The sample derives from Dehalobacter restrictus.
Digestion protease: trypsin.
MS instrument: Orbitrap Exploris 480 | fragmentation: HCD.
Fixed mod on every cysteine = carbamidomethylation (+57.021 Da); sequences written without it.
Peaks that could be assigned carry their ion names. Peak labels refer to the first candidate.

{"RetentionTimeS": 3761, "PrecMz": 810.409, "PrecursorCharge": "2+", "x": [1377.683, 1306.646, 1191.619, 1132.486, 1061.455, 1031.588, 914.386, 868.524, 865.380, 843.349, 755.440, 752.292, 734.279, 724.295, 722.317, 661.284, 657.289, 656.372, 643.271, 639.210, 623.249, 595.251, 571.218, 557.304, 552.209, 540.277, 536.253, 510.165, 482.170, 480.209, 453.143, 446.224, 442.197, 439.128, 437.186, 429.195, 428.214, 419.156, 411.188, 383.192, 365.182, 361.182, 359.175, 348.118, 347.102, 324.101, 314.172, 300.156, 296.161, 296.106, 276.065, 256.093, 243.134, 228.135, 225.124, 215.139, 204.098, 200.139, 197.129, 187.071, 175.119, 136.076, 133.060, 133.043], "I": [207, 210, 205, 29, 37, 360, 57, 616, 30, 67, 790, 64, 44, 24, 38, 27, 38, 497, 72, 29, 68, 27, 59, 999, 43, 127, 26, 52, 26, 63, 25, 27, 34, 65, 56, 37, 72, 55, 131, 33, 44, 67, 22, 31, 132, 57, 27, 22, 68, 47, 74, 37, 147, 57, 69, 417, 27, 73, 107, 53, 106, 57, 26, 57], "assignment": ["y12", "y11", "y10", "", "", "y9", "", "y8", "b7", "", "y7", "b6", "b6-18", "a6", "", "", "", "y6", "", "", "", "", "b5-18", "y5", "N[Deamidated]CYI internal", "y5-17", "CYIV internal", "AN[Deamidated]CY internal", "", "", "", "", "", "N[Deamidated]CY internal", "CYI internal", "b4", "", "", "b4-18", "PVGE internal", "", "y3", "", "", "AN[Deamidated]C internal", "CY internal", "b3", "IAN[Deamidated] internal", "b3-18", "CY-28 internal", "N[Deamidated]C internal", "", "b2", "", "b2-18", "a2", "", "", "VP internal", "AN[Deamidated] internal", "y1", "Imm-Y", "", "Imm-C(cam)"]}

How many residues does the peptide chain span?
Number of residues: 14.

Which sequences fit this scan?
EIAN[Deamidated]CYIVVPVGER, probability 99%

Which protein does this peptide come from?
PqqD family peptide modification chaperone (GQ588_10045, A0A857DJR0), residues 11 to 24.

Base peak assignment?
The peak at m/z 557.304 is the ion y5, which here means the last 5 residues (PVGER), charge 1+.